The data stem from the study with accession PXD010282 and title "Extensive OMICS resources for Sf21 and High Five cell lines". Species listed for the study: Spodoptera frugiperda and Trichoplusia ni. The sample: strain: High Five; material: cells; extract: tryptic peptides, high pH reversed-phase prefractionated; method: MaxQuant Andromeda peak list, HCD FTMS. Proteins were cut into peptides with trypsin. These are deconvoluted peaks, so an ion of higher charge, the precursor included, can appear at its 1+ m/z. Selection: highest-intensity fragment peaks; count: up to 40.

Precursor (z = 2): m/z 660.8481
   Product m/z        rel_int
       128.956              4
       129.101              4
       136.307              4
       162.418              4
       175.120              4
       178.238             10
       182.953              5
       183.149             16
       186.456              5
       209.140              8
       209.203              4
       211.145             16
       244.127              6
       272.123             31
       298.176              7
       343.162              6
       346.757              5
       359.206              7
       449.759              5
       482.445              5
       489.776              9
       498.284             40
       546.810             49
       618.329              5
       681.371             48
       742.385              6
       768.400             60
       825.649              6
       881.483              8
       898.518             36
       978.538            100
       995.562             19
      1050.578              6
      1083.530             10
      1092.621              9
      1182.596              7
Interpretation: DGVAPISPPQPSR, probability 99%
PTMs: none; Chemical formula: C57H93N17O19; Precursor error: -1.3 ppm; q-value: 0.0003; Protein's organism: Trichoplusia ni; Order taken from the database: D1-V3, P8-Q10, P11-S12
Peak assignments: 175.12 is y1 | 183.15 is int. PI-CO | 211.15 is int. PI | 244.13 is a3 | 272.12 is b3 | 298.18 is int. PIS | 343.16 is b4 | 359.21 is y3 | 489.78 is y9 2+ | 681.37 is y6 | 768.40 is y7 | 881.48 is y8 | 978.54 is y9